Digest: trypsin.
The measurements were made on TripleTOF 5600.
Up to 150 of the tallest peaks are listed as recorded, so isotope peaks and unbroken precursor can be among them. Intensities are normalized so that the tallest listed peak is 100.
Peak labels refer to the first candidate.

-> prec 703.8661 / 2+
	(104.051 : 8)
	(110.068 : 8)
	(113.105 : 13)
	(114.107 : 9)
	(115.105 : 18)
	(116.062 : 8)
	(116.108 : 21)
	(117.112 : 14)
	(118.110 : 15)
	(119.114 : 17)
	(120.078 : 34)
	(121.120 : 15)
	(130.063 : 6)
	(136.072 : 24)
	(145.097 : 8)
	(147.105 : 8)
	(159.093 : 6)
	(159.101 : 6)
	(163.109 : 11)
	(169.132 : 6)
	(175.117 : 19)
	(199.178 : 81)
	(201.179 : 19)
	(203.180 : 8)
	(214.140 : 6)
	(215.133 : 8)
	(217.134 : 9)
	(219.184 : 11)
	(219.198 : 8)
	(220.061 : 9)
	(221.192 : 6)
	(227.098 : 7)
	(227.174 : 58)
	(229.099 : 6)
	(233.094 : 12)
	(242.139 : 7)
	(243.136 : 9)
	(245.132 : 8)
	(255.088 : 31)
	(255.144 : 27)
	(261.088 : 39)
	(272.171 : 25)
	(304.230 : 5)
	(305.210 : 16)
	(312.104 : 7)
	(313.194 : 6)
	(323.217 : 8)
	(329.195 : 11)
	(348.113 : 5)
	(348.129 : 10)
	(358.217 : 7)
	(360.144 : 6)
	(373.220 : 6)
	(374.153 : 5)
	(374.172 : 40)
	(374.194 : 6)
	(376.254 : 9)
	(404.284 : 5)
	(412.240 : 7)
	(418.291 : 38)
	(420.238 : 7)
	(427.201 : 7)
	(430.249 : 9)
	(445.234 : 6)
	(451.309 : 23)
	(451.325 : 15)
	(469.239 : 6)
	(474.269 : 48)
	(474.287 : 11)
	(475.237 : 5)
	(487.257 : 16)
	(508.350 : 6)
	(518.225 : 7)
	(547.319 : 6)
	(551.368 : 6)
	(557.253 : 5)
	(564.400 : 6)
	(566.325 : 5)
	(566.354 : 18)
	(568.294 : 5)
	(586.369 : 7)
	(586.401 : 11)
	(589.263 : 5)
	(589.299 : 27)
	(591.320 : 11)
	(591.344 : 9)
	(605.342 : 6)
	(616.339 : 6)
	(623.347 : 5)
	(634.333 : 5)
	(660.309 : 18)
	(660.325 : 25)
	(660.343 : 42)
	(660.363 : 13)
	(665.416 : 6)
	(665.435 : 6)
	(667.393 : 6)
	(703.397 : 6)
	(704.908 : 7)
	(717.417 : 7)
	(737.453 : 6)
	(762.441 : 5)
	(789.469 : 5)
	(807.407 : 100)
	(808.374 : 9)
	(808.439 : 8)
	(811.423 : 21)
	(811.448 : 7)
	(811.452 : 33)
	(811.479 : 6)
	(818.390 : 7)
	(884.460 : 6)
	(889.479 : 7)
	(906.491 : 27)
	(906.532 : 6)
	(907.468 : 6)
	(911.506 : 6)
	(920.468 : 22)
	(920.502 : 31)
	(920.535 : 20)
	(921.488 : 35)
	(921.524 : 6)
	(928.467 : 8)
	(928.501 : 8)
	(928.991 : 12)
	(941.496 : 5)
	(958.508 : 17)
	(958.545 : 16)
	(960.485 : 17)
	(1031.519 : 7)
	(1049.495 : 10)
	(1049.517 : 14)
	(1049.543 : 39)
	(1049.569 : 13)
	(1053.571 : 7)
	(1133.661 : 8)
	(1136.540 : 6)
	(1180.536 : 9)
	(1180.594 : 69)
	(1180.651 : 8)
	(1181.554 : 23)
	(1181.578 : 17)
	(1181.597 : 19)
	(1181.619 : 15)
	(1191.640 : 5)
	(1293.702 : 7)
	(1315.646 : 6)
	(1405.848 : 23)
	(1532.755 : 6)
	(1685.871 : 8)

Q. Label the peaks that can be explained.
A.
175.117: y1 +R
272.171: y2 +P
373.220: y3 +T
474.269: y4 +T
589.299: y5 +D
660.325: y6 +A
807.407: y7 +F
920.468: y8 +L
1049.517: y9 +E
227.174: b2 +II
358.217: b3 +M
487.257: b4 +E
255.144: y2-NH3
1031.519: y9-H2O
469.239: b4-H2O
199.178: a2
374.172: internal IME
104.051: imm M
113.105: reporter
114.107: reporter
115.105: reporter
116.108: reporter
117.112: reporter
118.110: reporter
119.114: reporter
121.120: reporter

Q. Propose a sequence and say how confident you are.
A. IIMELFADTTPR
Probability correct: 99%

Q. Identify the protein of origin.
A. Peptidyl-prolyl cis-trans isomerase (Ahy_B09g098848, A0A444XS96), residues 20 to 31 (shared; other genes: 2).

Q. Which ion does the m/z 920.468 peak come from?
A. Identity of m/z 920.468: y8 - the last 8 residues (LFADTTPR), charge 1+.